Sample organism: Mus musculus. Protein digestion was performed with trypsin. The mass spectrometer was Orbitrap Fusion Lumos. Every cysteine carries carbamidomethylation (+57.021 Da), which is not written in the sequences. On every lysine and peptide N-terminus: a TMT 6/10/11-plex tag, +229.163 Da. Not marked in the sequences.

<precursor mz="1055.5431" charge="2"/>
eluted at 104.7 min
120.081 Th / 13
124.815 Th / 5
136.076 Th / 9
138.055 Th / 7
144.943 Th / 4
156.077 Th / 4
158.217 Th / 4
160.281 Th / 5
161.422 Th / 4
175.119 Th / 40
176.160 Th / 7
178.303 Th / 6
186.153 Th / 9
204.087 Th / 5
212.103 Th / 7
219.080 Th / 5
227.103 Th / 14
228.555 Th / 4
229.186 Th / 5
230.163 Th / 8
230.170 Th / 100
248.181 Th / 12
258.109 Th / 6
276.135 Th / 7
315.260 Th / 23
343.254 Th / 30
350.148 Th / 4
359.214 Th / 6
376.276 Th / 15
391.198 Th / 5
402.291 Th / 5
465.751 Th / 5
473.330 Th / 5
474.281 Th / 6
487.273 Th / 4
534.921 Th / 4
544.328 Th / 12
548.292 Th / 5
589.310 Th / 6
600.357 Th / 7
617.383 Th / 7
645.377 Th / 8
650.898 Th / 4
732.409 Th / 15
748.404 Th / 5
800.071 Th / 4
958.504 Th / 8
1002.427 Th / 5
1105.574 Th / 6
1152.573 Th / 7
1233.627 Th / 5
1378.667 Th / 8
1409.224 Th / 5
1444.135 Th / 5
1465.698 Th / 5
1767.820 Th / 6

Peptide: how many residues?
The peptide has 16 residues.

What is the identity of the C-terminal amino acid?
Arginine (R)

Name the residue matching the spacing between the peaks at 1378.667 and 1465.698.
Subtraction gives 87.031, which matches the residue mass of serine (S) (87.032).

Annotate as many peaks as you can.
120.081: imm(F), 175.119: y1+, 230.170: tag ion, 315.260: a1+, 343.254: b1+, 402.291: a2+, 544.328: b3+, 617.383: a4+, 645.377: b4+, 732.409: b5+, 748.404: y6+, 958.504: b7+, 1105.574: b8+, 1152.573: y9+, 1233.627: b9+, 1378.667: y11+, 1465.698: y12+, 1767.820: y15+

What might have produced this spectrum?
LSNTSPEFQEMSLLER 99%

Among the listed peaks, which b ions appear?
b1, b3, b4, b5, b7, b8 and b9.

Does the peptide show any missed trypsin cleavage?
Zero missed sites.

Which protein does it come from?
Phosphatidylinositol-3-phosphatase SAC1 (Sacm1l, Q9EP69), residues 146 to 161.

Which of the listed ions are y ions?
y1, y6, y9, y11, y12 and y15.